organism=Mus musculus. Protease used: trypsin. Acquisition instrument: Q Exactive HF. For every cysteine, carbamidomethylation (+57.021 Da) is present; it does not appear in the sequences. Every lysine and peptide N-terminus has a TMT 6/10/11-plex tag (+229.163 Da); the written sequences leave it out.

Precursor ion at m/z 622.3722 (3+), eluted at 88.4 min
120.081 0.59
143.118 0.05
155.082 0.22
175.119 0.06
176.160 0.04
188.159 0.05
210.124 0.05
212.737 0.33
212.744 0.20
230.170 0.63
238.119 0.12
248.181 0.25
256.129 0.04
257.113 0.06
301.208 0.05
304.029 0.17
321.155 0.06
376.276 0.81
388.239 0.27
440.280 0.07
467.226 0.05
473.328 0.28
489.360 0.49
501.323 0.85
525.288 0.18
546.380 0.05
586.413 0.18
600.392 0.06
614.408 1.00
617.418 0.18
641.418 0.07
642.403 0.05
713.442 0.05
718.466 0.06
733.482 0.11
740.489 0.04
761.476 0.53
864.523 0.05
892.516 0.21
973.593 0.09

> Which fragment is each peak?
376.28	y1 +K
489.36	y2 +L
617.42	y3 +Q
718.47	y4 +T
973.59	y7 +PGT
388.24	b2 +TG
501.32	b3 +I
614.41	b4 +I
761.48	b5 +F
892.52	b6 +M
600.39	y3-17
473.33	a3
586.41	a4
733.48	a5
864.52	a6
155.08	internal PG
238.12	internal PGT-18
256.13	internal PGT
120.08	imm. F
230.17	cleaved tag

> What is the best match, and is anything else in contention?
TGIIFMPGTTQLK - 0.99

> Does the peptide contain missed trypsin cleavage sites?
No missed cleavages.

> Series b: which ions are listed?
b2, b3, b4, b5 and b6.